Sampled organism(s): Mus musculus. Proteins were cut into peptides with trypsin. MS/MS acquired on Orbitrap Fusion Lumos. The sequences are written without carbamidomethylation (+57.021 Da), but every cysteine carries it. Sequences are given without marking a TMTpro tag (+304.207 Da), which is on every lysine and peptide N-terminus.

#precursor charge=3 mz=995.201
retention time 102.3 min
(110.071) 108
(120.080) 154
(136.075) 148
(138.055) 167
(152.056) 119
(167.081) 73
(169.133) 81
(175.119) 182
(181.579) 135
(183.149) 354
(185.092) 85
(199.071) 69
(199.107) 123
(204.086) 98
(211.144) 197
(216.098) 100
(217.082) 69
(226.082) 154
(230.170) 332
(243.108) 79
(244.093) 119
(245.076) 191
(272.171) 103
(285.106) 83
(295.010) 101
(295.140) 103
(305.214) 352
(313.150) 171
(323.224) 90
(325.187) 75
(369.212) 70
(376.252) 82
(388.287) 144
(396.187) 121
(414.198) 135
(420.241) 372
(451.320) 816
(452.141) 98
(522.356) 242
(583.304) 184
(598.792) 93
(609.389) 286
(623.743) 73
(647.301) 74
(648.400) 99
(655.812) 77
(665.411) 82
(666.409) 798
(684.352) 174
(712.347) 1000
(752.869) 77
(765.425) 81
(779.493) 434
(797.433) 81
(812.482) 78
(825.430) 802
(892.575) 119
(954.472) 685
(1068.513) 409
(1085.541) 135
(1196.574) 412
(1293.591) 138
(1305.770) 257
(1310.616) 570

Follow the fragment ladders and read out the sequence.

The neutral mass of the precursor (m/z 995.201, 3+) is 2982.581 Da.

y fragments, read from the C-terminus, starting with one water and one proton (19.018):
y1 451.320: +432.302 = K(+304.21)
y2 522.356: +71.036 = A
y3 609.389: +87.033 = S
y4 666.409: +57.020 = G
y5 779.493: +113.084 = L/I
y6 892.575: +113.082 = L/I
y? 1305.770: +413.195 = a gap, not read here
From the last y ion up to MH+: 1677.82 = a gap, not read here

From a start of one proton (1.007), the b ions read from the N-terminal end:
b1 420.241: +419.234 = D with the terminal +304.21
b2 583.304: +163.063 = Y
b3 712.347: +129.043 = E
b4 825.430: +113.083 = L/I
b5 954.472: +129.042 = E
b6 1068.513: +114.041 = N
b7 1196.574: +128.061 = Q
b8 1310.616: +114.042 = N

Between the cleavages of b 1310.616 and y 1305.770, by the precursor mass: 368.21 = a gap, not read here

Sequence with mass gaps: DYELENQN(368.21 Da)(413.195 Da)LLGSAK. I and L are not distinguished.

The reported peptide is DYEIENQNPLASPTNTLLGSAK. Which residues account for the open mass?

Gap 368.21 -> PLAS (368.206)
Gap 413.195 -> PTNT (413.191)
Peptide mass: 2982.580 Da (calculated).

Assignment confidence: near certain
Identified fragments: 451.32 y1, 522.36 y2, 609.39 y3, 666.41 y4, 779.49 y5, 892.58 y6, 1305.77 y10, 420.24 b1, 583.30 b2, 712.35 b3, 825.43 b4, 954.47 b5, 1068.51 b6, 1196.57 b7, 1310.62 b8, 648.40 y4-18, 1293.59 b8-17, 684.35 a3, 797.43 a4, 167.08 SP-18 internal, 183.15 PL-28 internal, 185.09 SP internal, 199.11 PT internal, 211.14 PL internal, 216.10 TN internal, 226.08 EN-18 internal, 243.11 NQ internal, 244.09 EN internal, 295.14 PTN-18 internal, 313.15 PTN internal, 325.19 NPL internal, 369.21 PLAS internal, 414.20 PTNT internal, 136.08 imm(Y), 305.21 whole tag